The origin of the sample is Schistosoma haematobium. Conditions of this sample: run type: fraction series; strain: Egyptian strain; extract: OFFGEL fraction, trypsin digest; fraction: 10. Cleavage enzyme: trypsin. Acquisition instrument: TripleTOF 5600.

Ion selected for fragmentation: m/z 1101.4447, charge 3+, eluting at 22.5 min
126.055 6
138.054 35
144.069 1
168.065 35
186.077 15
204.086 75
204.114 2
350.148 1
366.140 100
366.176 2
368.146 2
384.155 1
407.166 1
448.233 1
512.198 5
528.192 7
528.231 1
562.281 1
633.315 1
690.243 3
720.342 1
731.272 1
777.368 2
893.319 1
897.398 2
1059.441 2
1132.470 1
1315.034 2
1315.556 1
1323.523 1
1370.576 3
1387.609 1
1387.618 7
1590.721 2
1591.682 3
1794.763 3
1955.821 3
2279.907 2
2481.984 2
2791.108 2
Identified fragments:
| m/z | ion |
|---|---|
| 448.233 | y3 |
| 562.281 | y4 |
| 633.315 | y5 |
| 720.342 | y6 |
| 777.368 | y7 |
| 138.054 | HexNAc fragment |
| 168.065 | HexNAc-2H2O |
| 186.077 | HexNAc-H2O |
| 204.086 | HexNAc |
| 366.140 | HexHexNAc |
| 512.198 | HexHexNAcFuc |
| 528.192 | Hex2HexNAc |
| 897.398 | Y2²⁺ |
| 1059.441 | Y4²⁺ |
| 1387.609 | Y0 |
| 1955.821 | Y3 |
| 2279.907 | Y5 |
Sequence: EFGYNGSANC(+57.02)IR plus an N-glycan near 1915 Da; its composition is open [90%]